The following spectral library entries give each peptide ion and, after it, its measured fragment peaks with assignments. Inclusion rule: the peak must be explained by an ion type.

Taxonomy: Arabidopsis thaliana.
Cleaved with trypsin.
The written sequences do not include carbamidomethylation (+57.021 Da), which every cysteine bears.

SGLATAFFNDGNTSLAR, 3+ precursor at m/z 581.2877
175.118 62 y1
240.132 35 b3-H2O
246.155 27 y2
258.145 75 b3
329.181 42 b4
359.239 36 y3
446.270 100 y4
539.254 41 y10-NH3(2+)
547.317 90 y5
630.320 40 b7-H2O
661.364 45 y6
718.384 78 y7
833.409 96 y8
930.422 36 y9-NH3
947.454 70 y9
1077.509 42 y10-NH3
How sure: very strong, 99%